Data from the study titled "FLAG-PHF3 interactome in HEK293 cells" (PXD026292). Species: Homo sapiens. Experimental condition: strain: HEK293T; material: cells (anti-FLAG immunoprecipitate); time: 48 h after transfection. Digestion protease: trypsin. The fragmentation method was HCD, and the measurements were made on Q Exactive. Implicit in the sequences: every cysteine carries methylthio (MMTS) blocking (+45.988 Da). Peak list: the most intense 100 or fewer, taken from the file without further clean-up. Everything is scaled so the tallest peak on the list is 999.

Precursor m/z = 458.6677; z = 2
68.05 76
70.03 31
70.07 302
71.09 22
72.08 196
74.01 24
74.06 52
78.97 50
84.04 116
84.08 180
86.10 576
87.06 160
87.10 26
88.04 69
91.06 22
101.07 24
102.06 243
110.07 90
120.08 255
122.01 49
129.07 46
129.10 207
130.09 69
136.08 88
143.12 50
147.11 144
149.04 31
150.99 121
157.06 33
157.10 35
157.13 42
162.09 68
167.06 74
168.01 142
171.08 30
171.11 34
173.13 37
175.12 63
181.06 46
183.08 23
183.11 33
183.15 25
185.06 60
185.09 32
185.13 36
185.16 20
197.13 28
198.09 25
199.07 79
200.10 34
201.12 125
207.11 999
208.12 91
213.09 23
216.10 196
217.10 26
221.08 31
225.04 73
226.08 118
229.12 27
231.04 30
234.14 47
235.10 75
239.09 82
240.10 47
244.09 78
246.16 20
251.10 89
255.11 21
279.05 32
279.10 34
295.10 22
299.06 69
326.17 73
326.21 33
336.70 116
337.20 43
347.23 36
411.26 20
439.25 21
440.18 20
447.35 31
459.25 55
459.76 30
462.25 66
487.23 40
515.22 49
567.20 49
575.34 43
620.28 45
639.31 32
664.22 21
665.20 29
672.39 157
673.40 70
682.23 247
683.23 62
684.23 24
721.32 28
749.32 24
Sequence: SFN[+0.9840]RNEC
ID confidence: 75%
Next best: n/a
Neutral mass: 915.321 Da
Marked peaks: E-H2O immonium (84.04) | N immonium (87.06) | E immonium (102.06) | F immonium (120.08) | y1 (168.01) | a2 (207.11) | a2 M+1 (208.12) | b2 (235.10) | y2-H2O (279.05) | int N[+0.9840]RNE (515.22) | y4 (567.20) | b5 (620.28) | y5-H2O (664.22) | y5-NH3 (665.20) | y5 (682.23) | y5 M+1 (683.23) | a6 (721.32) | b6 (749.32)